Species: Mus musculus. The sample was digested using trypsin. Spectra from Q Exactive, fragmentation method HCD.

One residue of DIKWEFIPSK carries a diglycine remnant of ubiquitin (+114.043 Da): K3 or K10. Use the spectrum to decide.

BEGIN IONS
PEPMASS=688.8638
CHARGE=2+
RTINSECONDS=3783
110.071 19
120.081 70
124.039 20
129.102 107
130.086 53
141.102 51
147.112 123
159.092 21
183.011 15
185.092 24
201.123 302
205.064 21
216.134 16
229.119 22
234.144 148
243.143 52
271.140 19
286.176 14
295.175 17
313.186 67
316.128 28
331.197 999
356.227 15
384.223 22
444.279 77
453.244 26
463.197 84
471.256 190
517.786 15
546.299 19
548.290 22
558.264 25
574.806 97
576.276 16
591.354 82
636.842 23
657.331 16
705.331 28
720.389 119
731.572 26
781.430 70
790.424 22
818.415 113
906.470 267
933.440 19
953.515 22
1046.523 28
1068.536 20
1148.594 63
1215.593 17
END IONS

Looking at y3 at 331.197, b3 at 471.256 and y7 at 906.470, the match is with K3, not with K10. The location is K3: DIK[+114.0429]WEFIPSK.

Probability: 99%
Interpreted peaks: 147.112 -> y1 +K; 234.144 -> y2 +S; 331.197 -> y3 +P; 444.279 -> y4 +I; 591.354 -> y5 +F; 720.389 -> y6 +E; 906.470 -> y7 +W; 1148.594 -> y8 +K[+114.0429]; 574.806 -> y8^2; 229.119 -> b2 +DI; 471.256 -> b3 +K[+114.0429]; 657.331 -> b4 +W; 933.440 -> b6 +EF; 1046.523 -> b7 +I; 129.102 -> y1-H2O; 130.086 -> y1-NH3; 216.134 -> y2-H2O; 313.186 -> y3-H2O; 453.244 -> b3-H2O; 201.123 -> a2; 185.092 -> internal-PS; 316.128 -> internal-WE; 356.227 -> internal-IK[+114.0429]; 463.197 -> internal-WEF; 558.264 -> internal-K[+114.0429]WE; 576.276 -> internal-WEFI; 705.331 -> internal-K[+114.0429]WEF; 120.081 -> imm F; 159.092 -> imm W